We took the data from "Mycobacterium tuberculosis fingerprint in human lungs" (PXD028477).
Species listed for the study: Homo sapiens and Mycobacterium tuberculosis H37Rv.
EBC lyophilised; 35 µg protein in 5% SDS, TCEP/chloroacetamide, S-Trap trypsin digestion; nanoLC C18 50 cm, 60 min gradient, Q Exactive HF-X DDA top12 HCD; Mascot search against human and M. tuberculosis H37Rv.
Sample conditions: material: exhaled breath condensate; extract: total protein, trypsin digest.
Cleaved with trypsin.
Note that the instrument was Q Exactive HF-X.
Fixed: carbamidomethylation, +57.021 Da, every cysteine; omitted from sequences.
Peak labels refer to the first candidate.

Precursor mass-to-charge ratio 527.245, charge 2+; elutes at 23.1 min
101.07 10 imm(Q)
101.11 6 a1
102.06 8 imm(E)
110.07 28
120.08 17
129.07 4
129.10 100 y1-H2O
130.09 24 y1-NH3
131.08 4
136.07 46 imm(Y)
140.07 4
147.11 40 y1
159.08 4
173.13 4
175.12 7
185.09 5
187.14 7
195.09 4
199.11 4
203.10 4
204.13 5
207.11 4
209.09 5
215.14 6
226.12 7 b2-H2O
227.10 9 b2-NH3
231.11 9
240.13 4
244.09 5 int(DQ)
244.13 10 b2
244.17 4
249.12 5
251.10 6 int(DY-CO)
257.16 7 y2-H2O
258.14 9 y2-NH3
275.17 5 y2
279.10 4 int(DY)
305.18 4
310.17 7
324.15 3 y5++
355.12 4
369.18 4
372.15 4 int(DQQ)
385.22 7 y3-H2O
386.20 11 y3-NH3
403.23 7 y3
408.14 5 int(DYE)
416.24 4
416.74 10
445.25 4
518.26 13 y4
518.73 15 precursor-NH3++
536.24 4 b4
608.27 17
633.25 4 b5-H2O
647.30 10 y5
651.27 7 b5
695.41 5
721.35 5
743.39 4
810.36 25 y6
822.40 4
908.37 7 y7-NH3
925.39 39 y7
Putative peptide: KDYEDQQK
P(correct): 99%
Theoretical neutral mass: 1052.4775 Da | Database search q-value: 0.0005 | Protein: Fibrinogen alpha chain (FGA, P02671) | Protein's organism: Homo sapiens | Termini: one end was not made by the enzyme | Residues whose order the peaks leave open: none